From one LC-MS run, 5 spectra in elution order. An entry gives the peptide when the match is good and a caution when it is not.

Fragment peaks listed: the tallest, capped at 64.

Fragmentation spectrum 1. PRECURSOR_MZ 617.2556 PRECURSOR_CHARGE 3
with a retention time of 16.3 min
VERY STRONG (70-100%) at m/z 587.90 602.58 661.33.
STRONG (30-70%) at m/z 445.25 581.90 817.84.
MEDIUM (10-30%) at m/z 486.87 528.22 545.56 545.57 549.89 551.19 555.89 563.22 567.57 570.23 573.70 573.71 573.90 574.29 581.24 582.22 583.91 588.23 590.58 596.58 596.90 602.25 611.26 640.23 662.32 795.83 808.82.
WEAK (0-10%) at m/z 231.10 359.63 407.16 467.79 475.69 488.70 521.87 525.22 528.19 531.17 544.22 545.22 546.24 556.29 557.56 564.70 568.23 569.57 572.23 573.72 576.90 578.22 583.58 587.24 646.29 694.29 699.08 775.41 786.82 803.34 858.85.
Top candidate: GEEEEEEDELSRESSP-(amid) - low, 60% or none of these - low, 40%
Assignments:
m/z 574.29: y5
m/z 661.33: y6 +S
m/z 556.29: y5-H2O
m/z 694.29: y12-H2O 2+
m/z 611.26: precursor-H2O 3+

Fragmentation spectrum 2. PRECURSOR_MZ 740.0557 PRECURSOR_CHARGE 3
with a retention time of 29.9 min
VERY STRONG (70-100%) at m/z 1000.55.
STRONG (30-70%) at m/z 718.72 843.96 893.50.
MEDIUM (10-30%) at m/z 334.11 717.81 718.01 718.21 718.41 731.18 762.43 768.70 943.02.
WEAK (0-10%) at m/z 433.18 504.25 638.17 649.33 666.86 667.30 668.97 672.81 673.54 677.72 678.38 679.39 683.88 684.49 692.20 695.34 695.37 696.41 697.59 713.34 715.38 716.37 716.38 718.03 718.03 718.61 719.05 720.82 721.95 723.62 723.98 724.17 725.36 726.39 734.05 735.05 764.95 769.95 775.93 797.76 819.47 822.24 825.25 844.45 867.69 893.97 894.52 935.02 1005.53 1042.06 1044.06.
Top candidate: AM(ox)DVVYALKRQGRTLYGFGG - high, 90%
Explained intensity: 46%
Backbone bonds with an ion: 6 of 19
Assignments:
m/z 762.43: y14 2+
m/z 843.96: y15 2+ +Y
m/z 893.50: y16 2+ +V
m/z 943.02: y17 2+ +V
m/z 1000.55: y18 2+ +D
m/z 716.38: y19 3+ +M(ox)
m/z 334.11: b3 +AM(ox)D
m/z 433.18: b4 +V
m/z 718.72: precursor-CH4SO 3+
m/z 734.05: precursor-H2O 3+

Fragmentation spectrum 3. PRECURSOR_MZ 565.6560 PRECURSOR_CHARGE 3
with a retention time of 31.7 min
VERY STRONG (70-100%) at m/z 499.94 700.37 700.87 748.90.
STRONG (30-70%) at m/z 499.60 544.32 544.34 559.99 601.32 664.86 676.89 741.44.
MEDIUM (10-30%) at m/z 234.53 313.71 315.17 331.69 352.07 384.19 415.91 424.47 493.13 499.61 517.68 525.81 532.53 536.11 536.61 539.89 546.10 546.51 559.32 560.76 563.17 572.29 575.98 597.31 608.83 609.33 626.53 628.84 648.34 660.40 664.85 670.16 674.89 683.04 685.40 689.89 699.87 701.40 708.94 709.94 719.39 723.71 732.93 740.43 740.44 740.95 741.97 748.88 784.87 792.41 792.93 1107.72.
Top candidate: SQKLQM(ox)ILKDYAKL - low, 60% or none of these - low, 40%
Assignments:
m/z 609.33: y5
m/z 740.43: y12 2+
m/z 601.32: b10 2+
m/z 544.32: precursor-CH4SO 3+
m/z 559.99: precursor-NH3 3+

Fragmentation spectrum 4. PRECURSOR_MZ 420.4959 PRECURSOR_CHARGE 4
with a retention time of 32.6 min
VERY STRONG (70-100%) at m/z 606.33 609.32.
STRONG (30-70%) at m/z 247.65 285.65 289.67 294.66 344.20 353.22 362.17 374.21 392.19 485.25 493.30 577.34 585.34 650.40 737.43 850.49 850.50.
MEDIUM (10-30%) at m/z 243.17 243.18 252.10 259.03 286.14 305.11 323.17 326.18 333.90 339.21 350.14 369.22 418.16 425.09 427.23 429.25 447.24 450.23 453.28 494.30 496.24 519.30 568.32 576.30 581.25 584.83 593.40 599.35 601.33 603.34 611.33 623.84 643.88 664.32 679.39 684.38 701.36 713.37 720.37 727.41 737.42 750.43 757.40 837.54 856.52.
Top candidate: SQKLQMILKDYAKL - high, 90%
Explained intensity: 23%
Backbone bonds with an ion: 6 of 13
Species: Mus musculus
Assignments:
m/z 494.30: y4
m/z 247.65: y4 2+
m/z 609.32: y5 +D
m/z 737.42: y6 +K
m/z 369.22: y6 2+
m/z 850.50: y7 +L
m/z 344.20: b3 +SQK
m/z 585.34: b5 +LQ
m/z 243.17: y2-NH3
m/z 603.34: y10-NH3 2+
m/z 326.18: b3-H2O
m/z 568.32: b5-NH3
m/z 584.83: b10-NH3 2+

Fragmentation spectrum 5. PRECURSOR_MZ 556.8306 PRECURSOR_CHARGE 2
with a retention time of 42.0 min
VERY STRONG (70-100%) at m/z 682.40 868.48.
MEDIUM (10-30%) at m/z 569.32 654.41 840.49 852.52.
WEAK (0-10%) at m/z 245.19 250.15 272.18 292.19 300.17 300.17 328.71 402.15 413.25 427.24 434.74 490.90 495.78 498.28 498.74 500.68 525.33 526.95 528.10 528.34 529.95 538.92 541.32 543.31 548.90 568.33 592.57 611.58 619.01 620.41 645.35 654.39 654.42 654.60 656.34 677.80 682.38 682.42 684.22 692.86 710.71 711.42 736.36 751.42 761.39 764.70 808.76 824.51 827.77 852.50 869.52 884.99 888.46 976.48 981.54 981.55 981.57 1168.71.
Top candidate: RVNQAIWLL - high, 90%
Explained intensity: 52%
Backbone bonds with an ion: 5 of 8
Species: Mus musculus
Assignments:
m/z 245.19: y2 +LL
m/z 498.28: b4
m/z 569.32: b5 +A
m/z 682.40: b6 +I
m/z 868.48: b7 +W
m/z 434.74: b7 2+
m/z 981.57: b8 +L
m/z 541.32: a5
m/z 654.41: a6
m/z 840.49: a7

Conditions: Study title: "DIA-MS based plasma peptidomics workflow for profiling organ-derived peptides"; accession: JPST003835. The specimen is from Mus musculus. Conditions of this sample: material: liver; extract: endogenous peptide extract. Keep in mind that nobody digested this sample with a protease before measuring it. Instrument = timsTOF HT.